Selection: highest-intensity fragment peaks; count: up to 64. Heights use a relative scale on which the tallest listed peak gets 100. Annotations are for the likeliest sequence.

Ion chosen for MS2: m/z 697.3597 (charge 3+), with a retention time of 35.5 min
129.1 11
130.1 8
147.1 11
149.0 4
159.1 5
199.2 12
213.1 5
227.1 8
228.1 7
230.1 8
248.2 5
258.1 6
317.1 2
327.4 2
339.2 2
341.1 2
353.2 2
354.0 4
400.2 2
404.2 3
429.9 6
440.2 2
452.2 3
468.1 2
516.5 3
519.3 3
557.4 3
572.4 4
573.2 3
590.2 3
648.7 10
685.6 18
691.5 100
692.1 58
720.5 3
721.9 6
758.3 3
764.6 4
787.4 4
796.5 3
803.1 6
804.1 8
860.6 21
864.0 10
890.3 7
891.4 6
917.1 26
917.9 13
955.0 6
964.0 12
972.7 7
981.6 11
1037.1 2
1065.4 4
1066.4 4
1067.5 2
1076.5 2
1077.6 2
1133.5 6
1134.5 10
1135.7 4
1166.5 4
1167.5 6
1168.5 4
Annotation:
| m/z | ion |
|---|---|
| 129.1 | y1-18 |
| 147.1 | y1 |
| 159.1 | immonium W |
| 248.2 | y2 |
| 258.1 | b2 |
| 353.2 | b3-18 |
| 429.9 | y7^2 |
| 572.4 | y9^2 |
| 648.7 | b15^3 or y15-18^3 |
| 691.5 | precursor-18^3 |
| 721.9 | y11^2 |
| 860.6 | y13^2 |
| 917.1 | y14^2 |
| 964.0 | b15-17^2 or b15-18^2 |
| 981.6 | y15^2 |
Putative IDs:
1) QELNYLWREERPEVTK 0.99
Formula: C93H144N26O29; Theoretical neutral mass: 2089.0593 Da; Share of listed intensity explained: 45%; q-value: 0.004; Stretches of unproven order: N4-Y5, L6-W7, R8-E9, E10-V14

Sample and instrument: The proteins had been digested by trypsin. Tandem mass spectra were obtained on Orbitrap Fusion by means of HCD fragmentation. Fragments were measured at unit resolution, so match them within 0.5 m/z.